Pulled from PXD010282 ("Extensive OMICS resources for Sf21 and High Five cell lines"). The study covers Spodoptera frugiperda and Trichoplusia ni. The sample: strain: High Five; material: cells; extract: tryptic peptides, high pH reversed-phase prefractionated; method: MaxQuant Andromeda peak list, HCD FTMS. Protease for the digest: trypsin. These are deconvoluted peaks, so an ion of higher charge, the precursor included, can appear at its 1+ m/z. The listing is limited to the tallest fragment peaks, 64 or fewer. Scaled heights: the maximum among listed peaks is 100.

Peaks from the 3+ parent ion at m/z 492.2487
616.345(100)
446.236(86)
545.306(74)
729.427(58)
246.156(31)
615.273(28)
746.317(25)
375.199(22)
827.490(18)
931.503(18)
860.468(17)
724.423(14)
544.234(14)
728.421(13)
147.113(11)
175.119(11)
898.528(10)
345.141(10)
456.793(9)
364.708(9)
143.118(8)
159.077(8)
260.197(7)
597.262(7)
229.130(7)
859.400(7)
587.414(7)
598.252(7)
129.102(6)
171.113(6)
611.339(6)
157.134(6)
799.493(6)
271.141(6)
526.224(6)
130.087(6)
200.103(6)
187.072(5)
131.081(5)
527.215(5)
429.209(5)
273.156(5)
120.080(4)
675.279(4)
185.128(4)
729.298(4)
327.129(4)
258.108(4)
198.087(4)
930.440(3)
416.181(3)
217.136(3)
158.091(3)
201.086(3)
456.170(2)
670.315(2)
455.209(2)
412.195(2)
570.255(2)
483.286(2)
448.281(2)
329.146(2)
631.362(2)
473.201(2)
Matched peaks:
- y6, 616.345
- y4, 446.236
- y5, 545.306
- y7, 729.427
- y2, 246.156
- b7, 615.273
- b8, 746.317
- y3, 375.199
- y9, 931.503
- y8, 860.468
- b6, 544.234
- y1, 175.119
- b4, 345.141
- internal AV-CO, 143.118
- b2, 159.077
- b7-H2O, 597.262
- y2-NH3, 229.130
- b9, 859.400
- b7-NH3, 598.252
- internal AV, 171.113
- internal LA-CO, 157.134
- internal AQA, 271.141
- b6-H2O, 526.224
- internal AQ, 200.103
- internal GE, 187.072
- a2, 131.081
- b6-NH3, 527.215
- y4-NH3, 429.209
- y5(2+), 273.156
- internal LA, 185.128
- b4-H2O, 327.129
- internal GEA, 258.108
- b3-H2O, 198.087
- b10, 930.440
- b5, 416.181
- y1-NH3, 158.091
- internal EA, 201.086
- internal EAQ, 329.146
Putative peptide: ASGEAQAMLAVAEAR
Probability correct: 0.99
Modifications: none
Calculated monoisotopic mass: 1473.7246 Da
Explained intensity: 80%
Cleavages seen: 12 of 14
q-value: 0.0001